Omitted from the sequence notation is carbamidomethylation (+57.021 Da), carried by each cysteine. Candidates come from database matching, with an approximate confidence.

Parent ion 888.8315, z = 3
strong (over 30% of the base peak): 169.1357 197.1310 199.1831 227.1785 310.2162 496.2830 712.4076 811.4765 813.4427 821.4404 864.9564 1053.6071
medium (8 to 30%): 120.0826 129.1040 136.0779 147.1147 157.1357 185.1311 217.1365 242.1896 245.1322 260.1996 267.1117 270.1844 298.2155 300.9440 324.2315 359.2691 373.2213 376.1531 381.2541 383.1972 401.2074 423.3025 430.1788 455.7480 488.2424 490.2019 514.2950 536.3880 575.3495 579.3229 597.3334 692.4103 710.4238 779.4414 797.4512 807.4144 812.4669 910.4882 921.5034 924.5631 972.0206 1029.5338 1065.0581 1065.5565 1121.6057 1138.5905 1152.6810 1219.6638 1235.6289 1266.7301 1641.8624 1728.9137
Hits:
- LLPVLADTLSPYDNVEIVHTDVLK: 99%
Elemental formula: C122H198N28O38; Mass error: +11.4 ppm; Matched intensity: 78%; Taxon: Carnobacterium maltaromaticum; Observed mass: 2663.473 Da; Stretches of unproven order: P11-D13, T20-D21
Fragment assignments:
- y1-H2O, 129.1040
- immonium Y, 136.0779
- y1, 147.1147
- internal LA-CO, 157.1357
- internal PV-CO, 169.1357
- internal LA, 185.1311
- internal PV, 197.1310
- a2, 199.1831
- b2, 227.1785
- y2-H2O, 242.1896
- y2, 260.1996
- internal LPV, 310.2162
- b3, 324.2315
- y3, 359.2691
- internal PYD, 376.1531
- internal PVLA, 381.2541
- internal LADT, 401.2074
- b4, 423.3025
- internal PYDN, 490.2019
- internal PVLAD, 496.2830
- b5, 536.3880
- y5, 575.3495
- internal PVLADT, 597.3334
- y6, 712.4076
- y7, 811.4765
- y22+++, 813.4427
- y14++, 821.4404
- y15++, 864.9564
- y16++, 921.5034
- y8, 924.5631
- y17++, 972.0206
- y18++, 1029.5338
- y9, 1053.6071
- y19++, 1065.0581
- y19++ isotope, 1065.5565
- y20++, 1121.6057
- y10, 1152.6810
- y22++, 1219.6638
- y11, 1266.7301
- y14, 1641.8624
- y15, 1728.9137

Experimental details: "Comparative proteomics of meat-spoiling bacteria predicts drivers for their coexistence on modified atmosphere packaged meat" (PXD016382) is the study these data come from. Proteins were subjected to digestion with trypsin. Fragment spectra were generated by HCD and measured on Q Exactive HF-X.